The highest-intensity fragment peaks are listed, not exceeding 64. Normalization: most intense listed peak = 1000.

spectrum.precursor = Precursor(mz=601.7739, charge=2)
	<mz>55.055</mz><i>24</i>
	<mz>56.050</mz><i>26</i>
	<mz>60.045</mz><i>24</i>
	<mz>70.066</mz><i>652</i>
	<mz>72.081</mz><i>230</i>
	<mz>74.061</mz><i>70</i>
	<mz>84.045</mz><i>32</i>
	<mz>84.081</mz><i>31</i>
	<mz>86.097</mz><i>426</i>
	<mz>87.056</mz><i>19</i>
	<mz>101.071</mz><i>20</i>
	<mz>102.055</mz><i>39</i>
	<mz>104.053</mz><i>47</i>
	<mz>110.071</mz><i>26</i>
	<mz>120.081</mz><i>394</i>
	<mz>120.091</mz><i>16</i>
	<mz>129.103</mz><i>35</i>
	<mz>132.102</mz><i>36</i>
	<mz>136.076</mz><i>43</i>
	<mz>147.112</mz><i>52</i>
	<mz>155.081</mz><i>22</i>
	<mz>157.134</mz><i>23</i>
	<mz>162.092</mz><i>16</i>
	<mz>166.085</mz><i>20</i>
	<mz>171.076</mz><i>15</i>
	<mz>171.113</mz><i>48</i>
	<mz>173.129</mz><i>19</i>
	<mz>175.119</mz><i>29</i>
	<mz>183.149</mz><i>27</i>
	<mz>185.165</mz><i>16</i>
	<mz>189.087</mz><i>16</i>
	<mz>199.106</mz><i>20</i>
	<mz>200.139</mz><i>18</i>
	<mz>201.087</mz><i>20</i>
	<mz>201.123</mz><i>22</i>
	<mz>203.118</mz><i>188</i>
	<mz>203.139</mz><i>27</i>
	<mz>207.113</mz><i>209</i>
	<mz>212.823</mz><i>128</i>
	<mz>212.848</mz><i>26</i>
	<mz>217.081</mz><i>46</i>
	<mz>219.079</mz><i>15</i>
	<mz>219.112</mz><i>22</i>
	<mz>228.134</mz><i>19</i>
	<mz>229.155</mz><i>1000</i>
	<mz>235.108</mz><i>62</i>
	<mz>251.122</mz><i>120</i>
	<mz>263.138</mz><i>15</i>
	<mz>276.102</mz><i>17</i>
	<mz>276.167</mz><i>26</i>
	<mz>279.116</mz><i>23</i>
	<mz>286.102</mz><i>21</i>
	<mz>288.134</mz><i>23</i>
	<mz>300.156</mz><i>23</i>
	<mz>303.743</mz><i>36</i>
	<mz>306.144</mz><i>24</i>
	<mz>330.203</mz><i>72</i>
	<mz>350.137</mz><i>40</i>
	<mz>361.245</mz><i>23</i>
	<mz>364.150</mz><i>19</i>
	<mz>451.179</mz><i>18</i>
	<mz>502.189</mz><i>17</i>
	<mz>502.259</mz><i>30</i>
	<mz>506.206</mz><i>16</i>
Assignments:
- 60.045: a1
- 70.066: imm. P
- 74.061: imm. T
- 86.097: imm. L/I
- 104.053: imm. M
- 120.081: imm. F
- 132.102: y1
- 171.076: internal TS-H2O
- 171.113: internal TP-CO
- 189.087: internal TS
- 199.106: internal TP
- 207.113: a2
- 217.081: internal DT
- 219.079: internal SM
- 229.155: y2
- 235.108: b2
- 276.102: internal SMG
- 288.134: internal GFT-H2O
- 306.144: internal GFT
- 330.203: y3
- 350.137: b3
- 364.150: internal FDT
- 451.179: b4
Interpretation: SFDTSMGFTPL, probable, 95%
Elemental formula: C54H79N11O18S
Error: +0.6 ppm
Bond coverage: 6 of 10
From protein: Acetate kinase (ackA, A0A3F3GYV1)
Position in protein: 237-247
Protein's organism: Fructobacillus tropaeoli
Neutral mass: 1201.533 Da
Order not shown by the fragments: S1-F2, S5-F8

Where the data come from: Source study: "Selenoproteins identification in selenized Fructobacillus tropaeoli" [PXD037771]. Organism(s): Fructobacillus tropaeoli. Conditions of this sample: strain: CRL 2034; material: cell-free extract; medium: MRSf; time: 24 h growth; extract: size-exclusion chromatography selenium peak fraction, trypsin digest. Proteolysis was carried out with trypsin. Setup: Q Exactive HF, HCD.